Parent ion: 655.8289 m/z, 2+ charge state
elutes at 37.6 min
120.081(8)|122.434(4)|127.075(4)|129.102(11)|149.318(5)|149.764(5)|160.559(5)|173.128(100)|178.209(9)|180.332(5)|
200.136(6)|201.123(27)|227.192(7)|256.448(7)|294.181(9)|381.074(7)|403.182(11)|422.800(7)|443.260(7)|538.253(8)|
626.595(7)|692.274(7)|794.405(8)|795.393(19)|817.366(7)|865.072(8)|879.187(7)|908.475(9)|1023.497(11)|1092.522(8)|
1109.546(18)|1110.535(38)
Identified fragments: {"a2": 173.128, "y10": 1110.535, "b2": 201.123, "y7": 795.393, "y1-18": 129.102, "y9": 1023.497, "b4": 403.182, "y2": 294.181, "y8": 908.475, "y4": 538.253, "y10-18": 1092.522, "F immonium": 120.081}
Sequences that fit:
1) SISDLSGIQ(+0.98)DFK: 95%
Elemental formula: C57H91N13O22 | Calculated monoisotopic mass: 1309.6402 Da | Error: +2.4 ppm | Matched intensity: 65% | From protein: Regulator of chromosome condensation, RCC1 (Fjoh_1189, A5FKP6) | Location: 1150-1161 | Species: Flavobacterium johnsoniae | Observed mass: 1309.643 Da | Order taken from the database: S1-I2, S6-I8, Q9-D10, F11-K12

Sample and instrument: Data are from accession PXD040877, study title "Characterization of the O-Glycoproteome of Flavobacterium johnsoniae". Species of origin: Flavobacterium johnsoniae UW101. Recorded for this sample: strain: UW101; extract: SDS-PAGE gel bands, trypsin digest. Proteins were subjected to digestion with trypsin. The spectra were recorded on Orbitrap Fusion Lumos.